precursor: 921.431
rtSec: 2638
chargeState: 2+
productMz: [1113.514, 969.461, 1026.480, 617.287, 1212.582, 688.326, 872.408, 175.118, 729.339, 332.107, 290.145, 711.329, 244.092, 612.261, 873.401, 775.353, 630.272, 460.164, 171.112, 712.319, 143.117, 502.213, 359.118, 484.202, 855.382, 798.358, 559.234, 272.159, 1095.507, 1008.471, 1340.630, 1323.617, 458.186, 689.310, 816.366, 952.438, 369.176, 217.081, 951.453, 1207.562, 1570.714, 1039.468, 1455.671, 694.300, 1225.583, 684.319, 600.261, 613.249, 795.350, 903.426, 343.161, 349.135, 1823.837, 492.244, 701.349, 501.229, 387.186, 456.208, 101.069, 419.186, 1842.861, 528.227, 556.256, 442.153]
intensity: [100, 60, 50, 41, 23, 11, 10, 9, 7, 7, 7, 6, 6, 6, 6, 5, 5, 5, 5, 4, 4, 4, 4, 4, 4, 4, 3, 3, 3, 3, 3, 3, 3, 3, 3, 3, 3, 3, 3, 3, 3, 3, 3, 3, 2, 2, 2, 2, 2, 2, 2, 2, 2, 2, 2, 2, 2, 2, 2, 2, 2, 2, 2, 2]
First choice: GLTDDQVSGPPSAPTEDR
Reliability: firm
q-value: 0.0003; Taxon: Mus musculus; Measured neutral mass: 1840.847 Da; Order taken from the database: G1-L2, P14-T15
Peak identities:
101.069,Q immonium
143.117,a2
171.112,b2
175.118,y1
217.081,internal TD
244.092,internal DQ
272.159,b3
290.145,y2
332.107,internal TDD
343.161,internal DQV
359.118,internal DDQ
369.176,b4-H2O
387.186,b4
419.186,y3
458.186,internal DDQV
460.164,internal TDDQ
484.202,b5-H2O
502.213,b5
600.261,y5-NH3
612.261,b6-H2O
613.249,b6-NH3
617.287,y5
630.272,b6
688.326,y6
701.349,a7
711.329,b7-H2O
712.319,b7-NH3
729.339,b7
775.353,y7
798.358,b8-H2O
816.366,b8
855.382,b9-H2O
872.408,y8
873.401,b9
951.453,y9-H2O
952.438,b10-H2O
969.461,y9
1008.471,y10-H2O
1026.480,y10
1095.507,y11-H2O
1113.514,y11
1207.562,b13-H2O
1212.582,y12
1323.617,y13-NH3
1340.630,y13
1455.671,y14

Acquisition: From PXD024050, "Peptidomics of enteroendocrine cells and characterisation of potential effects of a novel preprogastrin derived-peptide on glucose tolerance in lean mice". The specimen is from Mus musculus. Protease digestion: not performed. The measurements were made on Q Exactive.